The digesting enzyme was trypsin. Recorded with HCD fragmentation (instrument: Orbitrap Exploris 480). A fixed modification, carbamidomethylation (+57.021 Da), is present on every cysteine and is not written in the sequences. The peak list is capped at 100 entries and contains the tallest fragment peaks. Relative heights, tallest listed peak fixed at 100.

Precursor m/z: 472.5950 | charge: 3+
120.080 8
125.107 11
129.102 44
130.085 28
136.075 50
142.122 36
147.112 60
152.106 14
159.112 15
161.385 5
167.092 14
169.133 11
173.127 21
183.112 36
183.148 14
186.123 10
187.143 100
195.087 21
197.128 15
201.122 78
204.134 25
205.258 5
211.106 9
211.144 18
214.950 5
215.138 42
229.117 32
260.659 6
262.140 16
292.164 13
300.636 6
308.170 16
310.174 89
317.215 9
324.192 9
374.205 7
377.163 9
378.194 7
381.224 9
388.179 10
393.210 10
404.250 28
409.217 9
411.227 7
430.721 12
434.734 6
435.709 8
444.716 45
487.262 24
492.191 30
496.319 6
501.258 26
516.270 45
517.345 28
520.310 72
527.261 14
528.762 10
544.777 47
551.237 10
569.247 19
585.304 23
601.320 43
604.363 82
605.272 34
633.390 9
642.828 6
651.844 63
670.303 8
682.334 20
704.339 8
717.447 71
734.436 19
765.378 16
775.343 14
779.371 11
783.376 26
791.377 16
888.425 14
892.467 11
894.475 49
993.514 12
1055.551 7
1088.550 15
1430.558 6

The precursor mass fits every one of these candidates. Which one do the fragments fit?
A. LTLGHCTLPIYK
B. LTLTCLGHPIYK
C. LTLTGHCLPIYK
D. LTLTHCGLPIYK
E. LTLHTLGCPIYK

A, LTLGHCTLPIYK.

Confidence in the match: 99%
Assigned peaks: 147.11 is y1 | 310.17 is y2 | 520.31 is y4 | 260.66 is y4++ | 633.39 is y5 | 734.44 is y6 | 894.48 is y7 | 516.27 is y8++ | 1088.55 is y9 | 544.78 is y9++ | 601.32 is y10++ | 651.84 is y11++ | 215.14 is b2 | 682.33 is b6 | 783.38 is b7 | 993.51 is b9 | 129.10 is y1-H2O | 130.09 is y1-NH3 | 292.16 is y2-H2O | 197.13 is b2-H2O | 187.14 is a2 | 167.09 is internal GH-CO | 183.15 is internal LP-CO | 195.09 is internal GH | 211.14 is internal LP | 308.17 is internal LGH | 374.21 is internal PIY | 409.22 is internal TLGH | 136.08 is immonium Y